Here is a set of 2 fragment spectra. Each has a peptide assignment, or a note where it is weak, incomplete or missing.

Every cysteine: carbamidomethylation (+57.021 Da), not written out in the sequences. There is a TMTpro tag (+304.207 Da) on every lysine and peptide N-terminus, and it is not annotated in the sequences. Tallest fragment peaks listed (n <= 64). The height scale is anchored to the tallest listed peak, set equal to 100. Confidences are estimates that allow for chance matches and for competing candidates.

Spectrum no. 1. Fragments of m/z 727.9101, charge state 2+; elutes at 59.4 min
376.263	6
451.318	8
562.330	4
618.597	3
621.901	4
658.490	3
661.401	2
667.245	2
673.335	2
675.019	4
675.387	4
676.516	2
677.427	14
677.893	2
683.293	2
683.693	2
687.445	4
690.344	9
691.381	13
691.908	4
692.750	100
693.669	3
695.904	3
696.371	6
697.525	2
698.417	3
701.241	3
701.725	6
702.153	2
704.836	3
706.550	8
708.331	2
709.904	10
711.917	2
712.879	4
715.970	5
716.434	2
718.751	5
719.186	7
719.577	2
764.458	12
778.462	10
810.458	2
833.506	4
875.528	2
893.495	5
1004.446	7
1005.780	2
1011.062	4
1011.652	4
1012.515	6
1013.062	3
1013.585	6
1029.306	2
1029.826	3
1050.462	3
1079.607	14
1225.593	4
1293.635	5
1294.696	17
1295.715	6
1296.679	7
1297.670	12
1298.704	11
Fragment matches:
m/z 451.318: y1 +K
m/z 677.427: y3 +PE
m/z 764.458: y4 +S
m/z 893.495: y5 +E
m/z 1079.607: y6 +W
m/z 376.263: b1 +A
m/z 562.330: b2 +W
m/z 691.381: b3 +E
First choice: AWESPEK
Probability: 99%
Other possibilities: none in contention
Molecular formula: C54[13C]14H105N11[15N]4O19 | Precursor mass error: -0.4 ppm

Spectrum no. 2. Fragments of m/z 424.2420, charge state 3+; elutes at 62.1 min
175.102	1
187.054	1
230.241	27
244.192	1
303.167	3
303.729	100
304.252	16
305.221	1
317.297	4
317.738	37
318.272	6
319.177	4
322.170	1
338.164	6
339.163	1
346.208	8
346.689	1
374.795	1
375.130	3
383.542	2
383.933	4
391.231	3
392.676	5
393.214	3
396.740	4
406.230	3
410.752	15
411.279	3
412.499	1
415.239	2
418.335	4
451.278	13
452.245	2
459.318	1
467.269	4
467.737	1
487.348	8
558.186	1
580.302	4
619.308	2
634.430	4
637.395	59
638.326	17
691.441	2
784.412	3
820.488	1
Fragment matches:
m/z 451.278: y3 +LYR
m/z 580.302: y4 +E
m/z 346.208: b3^2 +ERT
m/z 467.269: b5^2 +EL
First choice: ERTELYR
Probability: 40%
Other possibilities: another sequence or form, 60%

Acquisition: Material from Streptomyces formicae was analysed. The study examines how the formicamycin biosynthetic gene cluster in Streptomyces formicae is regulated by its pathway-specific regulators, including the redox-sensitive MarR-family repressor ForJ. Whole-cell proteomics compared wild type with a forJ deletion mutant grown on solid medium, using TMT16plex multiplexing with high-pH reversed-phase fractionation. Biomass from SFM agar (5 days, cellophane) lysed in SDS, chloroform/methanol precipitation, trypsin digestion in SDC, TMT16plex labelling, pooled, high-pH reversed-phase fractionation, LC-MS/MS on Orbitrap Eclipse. Proteolysis: trypsin. Instrument: Orbitrap Eclipse (fragmentation by CID).